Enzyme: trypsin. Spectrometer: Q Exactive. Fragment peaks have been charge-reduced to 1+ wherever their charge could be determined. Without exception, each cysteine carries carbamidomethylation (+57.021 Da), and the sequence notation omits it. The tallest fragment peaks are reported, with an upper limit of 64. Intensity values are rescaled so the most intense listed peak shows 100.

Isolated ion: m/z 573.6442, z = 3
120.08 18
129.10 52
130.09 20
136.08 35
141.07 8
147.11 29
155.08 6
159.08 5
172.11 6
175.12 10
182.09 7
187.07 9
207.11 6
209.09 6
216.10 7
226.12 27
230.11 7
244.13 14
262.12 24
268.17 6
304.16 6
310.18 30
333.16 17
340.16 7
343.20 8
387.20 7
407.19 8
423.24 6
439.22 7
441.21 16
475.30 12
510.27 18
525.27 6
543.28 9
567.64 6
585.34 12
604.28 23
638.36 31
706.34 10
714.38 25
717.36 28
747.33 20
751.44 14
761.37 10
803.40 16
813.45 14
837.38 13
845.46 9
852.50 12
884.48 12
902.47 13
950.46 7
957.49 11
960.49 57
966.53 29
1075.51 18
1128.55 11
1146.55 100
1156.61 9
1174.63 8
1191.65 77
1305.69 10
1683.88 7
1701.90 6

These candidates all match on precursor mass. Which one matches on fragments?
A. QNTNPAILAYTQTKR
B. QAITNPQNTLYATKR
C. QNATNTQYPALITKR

Select B (QAITNPQNTLYATKR).

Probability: 99%
What each peak is: 175.12: y1, 475.30: y4, 638.36: y5, 751.44: y6, 852.50: y7, 966.53: y8, 1191.65: y10, 1305.69: y11, 1174.63: y10-NH3, 182.09: b2-H2O, 510.27: b5-H2O, 950.46: b9-H2O, 172.11: a2, 567.64: p-H2O^3, 340.16: int(NPQ), 136.08: immonium Y